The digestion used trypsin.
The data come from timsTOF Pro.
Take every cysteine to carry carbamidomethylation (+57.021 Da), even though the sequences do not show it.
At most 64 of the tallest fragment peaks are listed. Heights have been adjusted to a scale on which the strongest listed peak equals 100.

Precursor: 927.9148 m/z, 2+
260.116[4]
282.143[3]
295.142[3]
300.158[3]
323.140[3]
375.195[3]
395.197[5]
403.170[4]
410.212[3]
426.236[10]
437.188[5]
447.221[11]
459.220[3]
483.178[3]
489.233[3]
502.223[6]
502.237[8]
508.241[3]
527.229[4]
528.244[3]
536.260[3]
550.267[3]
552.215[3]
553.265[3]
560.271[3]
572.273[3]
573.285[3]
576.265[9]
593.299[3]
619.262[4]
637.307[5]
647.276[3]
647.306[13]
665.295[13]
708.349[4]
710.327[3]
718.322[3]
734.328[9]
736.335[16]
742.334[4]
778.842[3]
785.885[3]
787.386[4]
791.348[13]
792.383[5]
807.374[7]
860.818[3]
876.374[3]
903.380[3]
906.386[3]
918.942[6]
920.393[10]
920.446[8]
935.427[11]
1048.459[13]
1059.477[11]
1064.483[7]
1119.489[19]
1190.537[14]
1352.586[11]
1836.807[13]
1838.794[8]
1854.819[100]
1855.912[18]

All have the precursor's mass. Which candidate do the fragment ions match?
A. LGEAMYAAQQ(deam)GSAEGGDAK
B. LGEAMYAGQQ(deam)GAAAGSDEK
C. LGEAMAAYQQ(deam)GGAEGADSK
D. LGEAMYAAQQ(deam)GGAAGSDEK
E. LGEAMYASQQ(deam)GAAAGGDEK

Candidate A. b and y ions that find a matching peak: 16 for A, 6 for B, 9 for C, 13 for D and 8 for E.

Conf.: 99%
Ions assigned: 1854.819 (precursor); 1119.489 (y12); 736.335 (b7); 1190.537 (y13); 647.306 (y7); 791.348 (y9); 1048.459 (y11); 665.295 (b6); 447.221 (y5); 935.427 (b9); 920.393 (y10); 734.328 (y8); 576.265 (y6); 502.237 (b5); 1064.483 (b10); 807.374 (b8); 437.188 (int(AMYA)); 637.307 (a6); 718.322 (b7-18); 300.158 (b3); 282.143 (b3-18); 903.380 (y10-17); 647.276 (b6-18)